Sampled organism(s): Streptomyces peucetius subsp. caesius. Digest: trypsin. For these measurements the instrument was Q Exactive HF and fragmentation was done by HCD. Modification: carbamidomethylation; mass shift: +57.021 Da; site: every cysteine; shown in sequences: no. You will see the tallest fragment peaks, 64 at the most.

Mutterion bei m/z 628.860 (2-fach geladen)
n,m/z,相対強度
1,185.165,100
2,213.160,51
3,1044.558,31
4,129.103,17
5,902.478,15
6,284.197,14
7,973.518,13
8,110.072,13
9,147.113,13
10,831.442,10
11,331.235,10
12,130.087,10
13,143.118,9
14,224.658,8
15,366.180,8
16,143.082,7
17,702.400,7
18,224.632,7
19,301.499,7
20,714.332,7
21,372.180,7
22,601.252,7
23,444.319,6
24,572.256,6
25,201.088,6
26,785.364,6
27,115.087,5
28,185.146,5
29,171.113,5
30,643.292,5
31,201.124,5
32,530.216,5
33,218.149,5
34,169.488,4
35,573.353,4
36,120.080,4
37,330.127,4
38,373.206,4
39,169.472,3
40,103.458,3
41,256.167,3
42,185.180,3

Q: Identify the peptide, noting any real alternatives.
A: IVAAAEEELLAK
Certainty: 99%

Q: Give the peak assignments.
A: 147.113 (y1+), 218.149 (y2+), 331.235 (y3+), 444.319 (y4+), 573.353 (y5+), 702.400 (y6+), 831.442 (y7+), 902.478 (y8+), 973.518 (y9+), 1044.558 (y10+), 213.160 (b2+), 284.197 (b3+), 129.103 (y1-H2O+), 130.087 (y1-NH3+), 201.124 (y2-NH3+), 185.165 (a2+), 115.087 (int AA-CO), 143.082 (int AA), 143.118 (int VA-CO), 171.113 (int VA), 201.088 (int AE), 330.127 (int AEE)

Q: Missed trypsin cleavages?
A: The peptide contains none.

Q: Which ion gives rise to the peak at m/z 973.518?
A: m/z: 973.518 | Ion: y9+ | Description: the last 9 residues (AAEEELLAK), charge 1+

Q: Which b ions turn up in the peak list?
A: b2 and b3.

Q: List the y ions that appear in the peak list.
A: y1, y2, y3, y4, y5, y6, y7, y8, y9 and y10.